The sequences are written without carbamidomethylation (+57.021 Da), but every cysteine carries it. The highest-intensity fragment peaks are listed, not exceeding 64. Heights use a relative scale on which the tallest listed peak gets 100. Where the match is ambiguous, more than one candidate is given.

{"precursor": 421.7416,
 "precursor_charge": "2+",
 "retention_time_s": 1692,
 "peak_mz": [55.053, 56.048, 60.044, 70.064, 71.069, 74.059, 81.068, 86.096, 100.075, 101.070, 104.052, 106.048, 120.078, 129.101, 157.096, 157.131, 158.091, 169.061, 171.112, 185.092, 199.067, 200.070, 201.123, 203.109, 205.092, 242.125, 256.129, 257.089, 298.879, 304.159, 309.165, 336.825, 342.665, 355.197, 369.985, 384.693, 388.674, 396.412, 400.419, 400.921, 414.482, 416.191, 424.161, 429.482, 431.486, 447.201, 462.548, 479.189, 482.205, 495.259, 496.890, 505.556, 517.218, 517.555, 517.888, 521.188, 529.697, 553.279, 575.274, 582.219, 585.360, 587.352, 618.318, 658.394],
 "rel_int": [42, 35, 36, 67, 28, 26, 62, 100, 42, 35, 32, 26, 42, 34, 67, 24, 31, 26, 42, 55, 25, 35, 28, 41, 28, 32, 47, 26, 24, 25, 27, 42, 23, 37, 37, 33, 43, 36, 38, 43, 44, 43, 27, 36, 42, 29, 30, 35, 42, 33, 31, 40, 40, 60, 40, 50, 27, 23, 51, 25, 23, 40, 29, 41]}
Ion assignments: 60.044 = a1 | 70.064 = imm P | 86.096 = imm L/I | 157.096 = a2 | 158.091 = y1-NH3 | 185.092 = b2 | 256.129 = b3 | 304.159 = y2 | 355.197 = b4 | 587.352 = y5 | 658.394 = y6
Proposed peptide: SPAVALER, probability 95%
Modifications: none; Elemental formula: C36H63N11O12; Error: +3.4 ppm; Share of listed intensity explained: 23%; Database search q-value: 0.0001; Protein's organism: Haloferax mediterranei; Observed mass: 841.469 Da

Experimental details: The sample was obtained from Haloferax mediterranei ATCC 33500. Sample details: strain: R-4 (ATCC 33500); material: membrane fraction (detergent micelles); genotype: wild type; treatment: anaerobic with 50 mM nitrate (denitrifying); time: 6 days anaerobic incubation; medium: 20% salt water with 0.5% yeast extract; extract: Triton X-100 solubilised membrane proteins; method: reversed-phase peptide LC, positive ESI QTOF, Auto MS/MS. Proteins were cut into peptides with trypsin. Fragmentation | CID.